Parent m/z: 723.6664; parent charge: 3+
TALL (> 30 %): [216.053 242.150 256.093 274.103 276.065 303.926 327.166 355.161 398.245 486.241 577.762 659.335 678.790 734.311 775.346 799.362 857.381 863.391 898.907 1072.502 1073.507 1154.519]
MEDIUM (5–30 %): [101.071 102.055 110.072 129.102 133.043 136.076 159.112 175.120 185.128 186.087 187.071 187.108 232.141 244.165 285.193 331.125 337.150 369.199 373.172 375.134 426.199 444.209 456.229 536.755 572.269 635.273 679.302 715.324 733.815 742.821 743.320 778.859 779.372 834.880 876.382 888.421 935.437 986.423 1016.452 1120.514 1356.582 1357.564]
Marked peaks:
* 175.12 = y(1) +R
* 232.14 = y(2) +G
* 369.20 = y(3) +H
* 456.23 = y(4) +S
* 857.38 = y(8)
* 986.42 = y(9) +E
* 1154.52 = y(11) +PA
* 577.76 = y(11)²⁺
* 635.27 = y(12)²⁺ +D
* 1356.58 = y(13) +S
* 678.79 = y(13)²⁺
* 742.82 = y(14)²⁺ +Q
* 799.36 = y(15)²⁺ +I
* 834.88 = y(16)²⁺ +A
* 863.39 = y(17)²⁺ +G
* 898.91 = y(18)²⁺ +A
* 187.07 = b(2) +AD
* 274.10 = b(3) +S
* 373.17 = b(4) +V
* 444.21 = b(5) +A
* 572.27 = b(7) +GA
* 733.82 = y(14)-H2O²⁺
* 734.31 = y(14)-NH3²⁺
* 256.09 = b(3)-H2O
* 355.16 = b(4)-H2O
* 426.20 = b(5)-H2O
* 159.11 = SV-CO internal
* 185.13 = AI internal
* 187.11 = SV internal
* 242.15 = IQ internal
* 331.13 = QSD internal
* 101.07 = Imm-Q
* 102.06 = Imm-E
* 110.07 = Imm-H
* 743.32 = y(14)²⁺ 13C
Peptide: ADSVAGAIQSDPAEGSQESHGR
Chance of being right: 0.99
Modifications: none
Observed mass: 2167.977 Da

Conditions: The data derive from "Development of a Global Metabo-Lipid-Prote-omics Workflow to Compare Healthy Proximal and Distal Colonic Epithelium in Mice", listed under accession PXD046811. The sample derives from Mus musculus. Sample conditions: genotype: wild type; health: healthy. Digestion was done with trypsin. MS instrument: Q Exactive HF-X | fragmentation: HCD.